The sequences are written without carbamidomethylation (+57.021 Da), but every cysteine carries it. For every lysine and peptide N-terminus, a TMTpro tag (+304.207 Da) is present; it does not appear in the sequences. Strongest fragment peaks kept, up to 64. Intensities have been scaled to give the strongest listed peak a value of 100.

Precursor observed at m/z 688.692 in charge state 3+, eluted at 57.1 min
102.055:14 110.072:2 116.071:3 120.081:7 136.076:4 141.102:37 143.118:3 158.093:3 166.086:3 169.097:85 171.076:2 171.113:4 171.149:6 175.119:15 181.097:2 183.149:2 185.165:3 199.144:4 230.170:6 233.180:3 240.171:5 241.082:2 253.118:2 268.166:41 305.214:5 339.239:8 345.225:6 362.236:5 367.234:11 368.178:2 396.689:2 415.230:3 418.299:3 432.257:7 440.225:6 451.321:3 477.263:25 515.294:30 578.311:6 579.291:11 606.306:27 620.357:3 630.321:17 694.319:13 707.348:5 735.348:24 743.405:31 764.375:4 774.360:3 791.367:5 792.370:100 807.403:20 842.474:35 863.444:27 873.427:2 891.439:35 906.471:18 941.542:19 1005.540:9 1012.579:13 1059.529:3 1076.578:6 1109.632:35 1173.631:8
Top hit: GDEEGVPAVVIDM(+15.99)SGLR
Confidence: 0.99
Next best: none
Theoretical neutral mass: 2063.0530 Da
Intensity explained: 90%
Bond coverage: 15 of 16
Protein match: Plastin-2 (LCP1, P13796)
Protein positions: 310-326
Organism: Homo sapiens
Annotation: 102.055 -> imm(E), 141.102 -> internal PA-CO, 143.118 -> internal AV-CO, 158.093 -> y1-NH3, 169.097 -> internal PA, 171.113 -> internal AV, 171.149 -> internal VV-CO, 175.119 -> y1, 199.144 -> internal VV, 268.166 -> internal VPA, 305.214 -> tag ion, 345.225 -> y3, 362.236 -> b1, 367.234 -> internal VPAV, 415.230 -> y4-NH3, 432.257 -> y4, 477.263 -> b2, 515.294 -> y5-CH4SO, 578.311 -> a3, 579.291 -> y5, 606.306 -> b3, 630.321 -> y6-CH4SO, 694.319 -> y6, 735.348 -> b4, 743.405 -> y7-CH4SO, 764.375 -> a5, 774.360 -> b5-H2O, 792.370 -> b5, 807.403 -> y7, 842.474 -> y8-CH4SO, 863.444 -> a6, 873.427 -> b6-H2O, 891.439 -> b6, 906.471 -> y8, 941.542 -> y9-CH4SO, 1005.540 -> y9, 1012.579 -> y10-CH4SO, 1059.529 -> b8, 1076.578 -> y10, 1109.632 -> y11-CH4SO, 1173.631 -> y11

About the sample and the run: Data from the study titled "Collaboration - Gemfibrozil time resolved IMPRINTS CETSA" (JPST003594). The biological source of the sample is Homo sapiens. The enzyme used for digestion was trypsin. Measured on Q Exactive (HCD).